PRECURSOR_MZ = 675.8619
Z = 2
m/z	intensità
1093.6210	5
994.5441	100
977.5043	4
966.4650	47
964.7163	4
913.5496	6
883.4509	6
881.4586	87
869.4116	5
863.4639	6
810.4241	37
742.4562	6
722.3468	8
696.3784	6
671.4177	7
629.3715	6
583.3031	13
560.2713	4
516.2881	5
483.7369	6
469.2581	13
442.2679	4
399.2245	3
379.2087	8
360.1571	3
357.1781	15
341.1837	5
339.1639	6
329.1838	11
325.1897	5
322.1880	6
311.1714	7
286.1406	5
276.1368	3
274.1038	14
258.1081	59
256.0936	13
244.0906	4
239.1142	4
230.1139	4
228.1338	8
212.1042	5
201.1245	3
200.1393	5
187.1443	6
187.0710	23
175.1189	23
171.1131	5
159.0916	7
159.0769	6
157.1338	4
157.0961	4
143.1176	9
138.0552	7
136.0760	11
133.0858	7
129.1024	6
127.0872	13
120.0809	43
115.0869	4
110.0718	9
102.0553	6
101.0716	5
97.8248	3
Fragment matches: 175.1189 y1, 322.1880 y2, 469.2581 y3, 583.3031 y4, 696.3784 y5, 810.4241 y6, 881.4586 y7, 994.5441 y8, 1093.6210 y9, 187.0710 b2, 258.1081 b3, 357.1781 b4, 977.5043 y8-NH3, 339.1639 b4-H2O, 159.0769 a2, 230.1139 a3, 329.1838 a4, 143.1176 AV-CO internal, 171.1131 AV internal, 200.1393 NL-CO internal, 228.1338 NL internal, 286.1406 DAV internal, 399.2245 DAVL internal, 120.0809 F immonium
Putative IDs: {"ADAVLANLNFFR": 0.99}
Modified residues: none | Elemental formula: C62H95N17O17 | Calculated monoisotopic mass: 1349.7092 Da | Intensity explained: 63% | Backbone bonds with an ion: 10 of 11 | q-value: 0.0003 | Observed mass: 1349.709 Da | Residues whose order the peaks leave open: A1-D2

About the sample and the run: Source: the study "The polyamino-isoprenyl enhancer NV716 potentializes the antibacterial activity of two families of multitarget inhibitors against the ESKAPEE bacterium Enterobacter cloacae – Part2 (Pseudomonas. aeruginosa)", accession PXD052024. The sample was sourced from Pseudomonas aeruginosa BWHPSA046. Sample conditions: strain: PAO1; material: total cell lysate; extract: streptavidin enrichment of desthiobiotin-clicked proteins. Proteins were cut into peptides with trypsin. These spectra were measured on Q Exactive Plus. Note that fragments of known charge are reported as if singly charged.